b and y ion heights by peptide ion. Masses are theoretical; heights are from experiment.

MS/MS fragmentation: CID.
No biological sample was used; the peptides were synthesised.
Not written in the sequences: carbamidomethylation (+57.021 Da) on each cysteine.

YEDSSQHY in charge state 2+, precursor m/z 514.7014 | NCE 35
182.081/0.020 y1
293.113/0.410 b2
319.140/0.040 y2
408.140/0.100 b3
424.164/0.070 b7 2+
433.170/0.020 y7 2+
447.199/0.020 y3
495.172/0.040 b4
534.231/0.080 y4
621.263/0.150 y5
736.290/1.000 y6
847.322/0.040 b7
865.332/0.080 y7

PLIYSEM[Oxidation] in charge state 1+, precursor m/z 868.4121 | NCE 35
295.096/0.060 y2
324.228/0.290 b3
382.128/0.190 y3
487.292/0.640 b4
545.191/0.950 y4
574.324/0.400 b5
658.275/0.460 y5
703.366/1.000 b6
771.359/0.030 y6

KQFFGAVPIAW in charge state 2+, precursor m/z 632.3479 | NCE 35
205.097/0.140 y1
276.134/0.200 y2
404.229/0.020 b3
438.242/0.010 b8 2+
486.271/0.940 y4
494.784/0.020 b9 2+
530.303/0.360 b10 2+
551.298/0.050 b4
585.340/0.140 y5
608.319/0.040 b5
656.377/0.030 y6
679.356/0.150 b6
713.398/0.030 y7
778.425/1.000 b7
860.466/0.030 y8
875.477/0.020 b8
988.561/0.270 b9
1059.599/0.400 b10

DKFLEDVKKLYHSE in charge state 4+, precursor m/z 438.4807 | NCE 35
148.060/0.020 y1
235.092/0.060 y2
244.129/0.020 b2
317.166/0.010 b5 2+
324.653/0.030 y5 2+
325.843/0.020 b8 3+
335.191/1.000 y8 3+
368.541/0.010 b9 3+
372.151/0.020 y3
373.533/0.160 y9 3+
374.679/0.060 b6 2+
388.701/0.030 y6 2+
391.198/0.040 b3
406.236/0.070 b10 3+
416.547/0.030 y10 3+
424.213/0.030 b7 2+
452.748/0.090 y7 2+
454.242/0.040 y11 3+
488.261/0.020 b8 2+
502.282/0.110 y8 2+
503.265/0.420 y12 3+
504.282/0.080 b4
506.277/0.190 b12 3+
535.215/0.250 y4
545.963/0.100 y13 3+
552.308/0.030 b9 2+
559.796/0.280 y9 2+
608.850/0.040 b10 2+
624.317/0.220 y10 2+
633.324/0.050 b5
648.299/0.020 y5
680.859/0.030 y11 2+
690.382/0.040 b11 2+
748.351/0.160 b6
776.394/0.020 y6

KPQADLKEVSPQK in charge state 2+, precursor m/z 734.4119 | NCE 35
226.155/0.089 b2
354.214/0.063 b3
372.224/0.240 y3
425.251/0.025 b4
459.256/0.114 y4
505.287/0.013 b9 2+
522.290/0.051 y9 2+
540.278/0.127 b5
557.809/0.025 y10 2+
558.325/0.101 y5
597.330/0.038 b11 2+
621.838/0.038 y11 2+
653.362/0.152 b6
661.359/0.165 b12 2+
670.364/1.000 y12 2+
687.367/0.152 y6
781.457/0.076 b7
815.462/0.051 y7
910.499/0.063 b8
928.546/0.177 y8
1009.568/0.152 b9
1043.573/0.101 y9
1096.600/0.228 b10
1114.610/0.127 y10
1193.652/0.025 b11
1242.669/0.089 y11
1321.711/0.025 b12
1339.722/0.063 y12

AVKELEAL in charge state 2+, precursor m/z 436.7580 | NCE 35
132.102/0.170 y1
171.113/0.260 b2
203.139/0.310 y2
299.208/0.060 b3
332.182/0.230 y3
335.692/0.020 b6 2+
371.211/0.340 b7 2+
401.239/0.020 y7 2+
428.250/0.180 b4
445.266/0.010 y4
541.334/0.350 b5
574.308/0.100 y5
670.377/0.470 b6
702.403/1.000 y6
741.414/0.720 b7
801.472/0.010 y7

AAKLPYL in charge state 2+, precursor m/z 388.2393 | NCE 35
132.102/0.270 y1
143.081/0.130 b2
271.176/0.030 b3
295.165/0.090 y2
322.692/0.090 b6 2+
352.721/0.020 y6 2+
384.261/0.050 b4
481.313/0.100 b5
505.302/0.070 y4
633.397/0.610 y5
644.377/1.000 b6
704.434/0.060 y6

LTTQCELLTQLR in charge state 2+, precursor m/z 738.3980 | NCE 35
288.203/0.160 y2
372.242/0.010 y6 2+
416.262/0.300 y3
444.245/0.040 b4
516.779/0.030 y8 2+
517.309/1.000 y4
580.808/0.060 y9 2+
604.276/0.070 b5
630.393/0.480 y5
631.332/0.720 y10 2+
681.856/0.050 y11 2+
743.477/0.190 y6
846.403/0.140 b7
872.520/0.290 y7
959.487/0.230 b8
1032.551/0.500 y8
1060.534/0.070 b9
1160.609/0.090 y9
1188.593/0.080 b10
1261.657/0.080 y10
1301.677/0.080 b11

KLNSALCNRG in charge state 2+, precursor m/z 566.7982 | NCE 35
242.186/0.106 b2
310.153/0.045 y5 2+
346.183/0.091 y3
356.229/0.121 b3
394.210/0.030 b7 2+
443.261/0.061 b4
451.232/0.030 b8 2+
502.751/0.227 y9 2+
506.214/0.333 y4
514.298/0.106 b5
529.282/0.485 b9 2+
619.298/0.424 y5
627.382/0.121 b6
690.335/0.364 y6
777.367/0.424 y7
787.413/0.076 b7
891.410/1.000 y8
1004.494/0.500 y9

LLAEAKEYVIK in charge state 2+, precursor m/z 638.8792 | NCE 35
227.175/0.100 b2
260.197/0.080 y2
298.213/0.070 b3
359.265/0.030 y3
425.755/0.110 y7 2+
427.255/0.050 b4
490.277/0.040 y8 2+
498.292/0.050 b5
522.329/0.140 y4
525.795/1.000 y9 2+
565.826/0.010 b10 2+
582.337/0.170 y10 2+
626.387/0.030 b6
651.371/0.140 y5
755.430/0.090 b7
779.466/0.200 y6
850.503/0.330 y7
918.493/0.070 b8
979.546/0.160 y8
1017.562/0.240 b9
1050.583/0.460 y9
1130.646/0.300 b10

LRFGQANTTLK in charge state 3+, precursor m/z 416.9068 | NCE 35
147.113/0.060 y1
231.650/0.020 y4 2+
237.645/0.010 b4 2+
260.197/0.040 y2
270.192/0.230 b2
288.671/0.110 y5 2+
301.674/1.000 b5 2+
324.190/0.170 y6 2+
337.193/0.500 b6 2+
361.245/0.150 y3
388.219/0.060 y7 2+
394.214/0.240 b7 2+
444.738/0.110 b8 2+
462.292/0.350 y4
474.282/0.100 b4
490.264/0.300 y9 2+
495.262/0.040 b9 2+
551.804/0.130 b10 2+
568.315/0.050 y10 2+
576.335/0.620 y5
602.341/0.260 b5
647.372/0.560 y6
673.378/0.120 b6
775.431/0.010 y7
787.421/0.010 b7